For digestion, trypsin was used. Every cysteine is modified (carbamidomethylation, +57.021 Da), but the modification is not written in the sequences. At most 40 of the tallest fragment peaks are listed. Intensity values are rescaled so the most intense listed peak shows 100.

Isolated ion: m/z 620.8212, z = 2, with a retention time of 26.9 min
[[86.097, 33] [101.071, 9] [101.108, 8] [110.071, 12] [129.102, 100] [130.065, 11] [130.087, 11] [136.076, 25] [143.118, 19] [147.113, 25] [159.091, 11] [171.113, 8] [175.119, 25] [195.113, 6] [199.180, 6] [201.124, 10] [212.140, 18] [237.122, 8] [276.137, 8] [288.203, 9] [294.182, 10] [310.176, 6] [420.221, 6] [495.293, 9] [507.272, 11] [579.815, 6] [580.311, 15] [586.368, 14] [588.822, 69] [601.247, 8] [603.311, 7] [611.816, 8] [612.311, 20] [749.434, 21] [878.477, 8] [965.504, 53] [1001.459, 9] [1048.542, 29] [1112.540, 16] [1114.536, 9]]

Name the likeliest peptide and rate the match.
  KM(ox)SEYGLQLR (confident)

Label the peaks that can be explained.
86.097 immonium L/I; 101.071 immonium Q; 101.108 a1+; 136.076 immonium Y; 175.119 y1+; 212.140 b2-CH4SO+; 276.137 b2+; 288.203 y2+; 586.368 y5+; 588.822 parent-CH4SO++; 611.816 parent-H2O++; 612.311 parent-NH3++; 749.434 y6+; 878.477 y7+; 965.504 y8+; 1048.542 y9-CH4SO+; 1112.540 y9+

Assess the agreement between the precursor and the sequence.
The computed m/z is 620.8214; the error is therefore -0.3 ppm.